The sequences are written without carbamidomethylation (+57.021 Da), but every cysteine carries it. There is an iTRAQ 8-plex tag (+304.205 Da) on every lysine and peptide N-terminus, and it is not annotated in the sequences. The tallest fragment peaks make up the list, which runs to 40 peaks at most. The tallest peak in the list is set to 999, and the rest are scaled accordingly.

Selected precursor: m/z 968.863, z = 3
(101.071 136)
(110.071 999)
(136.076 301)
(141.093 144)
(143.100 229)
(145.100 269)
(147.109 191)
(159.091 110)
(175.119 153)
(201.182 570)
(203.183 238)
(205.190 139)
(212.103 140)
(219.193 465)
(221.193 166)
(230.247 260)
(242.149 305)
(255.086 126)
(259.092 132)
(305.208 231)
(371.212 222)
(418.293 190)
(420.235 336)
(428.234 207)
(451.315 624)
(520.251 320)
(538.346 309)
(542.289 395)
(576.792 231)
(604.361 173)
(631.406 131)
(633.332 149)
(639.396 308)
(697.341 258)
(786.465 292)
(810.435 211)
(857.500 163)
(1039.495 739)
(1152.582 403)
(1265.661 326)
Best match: DYNLNDILLQLGIEEAFTSK
Confidence in the match: 99%
Chemical formula: C117[13C]14H210N30[15N]2O41 | Calculated monoisotopic mass: 2903.5742 Da | Explained intensity: 39% | Taxon: Homo sapiens | Observed mass: 2903.567 Da | Order not shown by the fragments: Y2-N3, N5-D6, L9-E15
Assignments: 1039.495 b6, 451.315 y1, 1152.582 b7, 420.235 b1, 1265.661 b8, 538.346 y2, 639.396 y3, 136.076 immonium Y, 786.465 y4, 697.341 b3, 810.435 b4, 857.500 y5, 101.071 immonium Q

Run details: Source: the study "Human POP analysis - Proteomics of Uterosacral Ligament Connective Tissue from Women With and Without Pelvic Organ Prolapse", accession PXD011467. Sample origin: Homo sapiens. Conditions of this sample: material: uterosacral ligament connective tissue. Proteolysis was carried out with trypsin. Acquired on Q Exactive.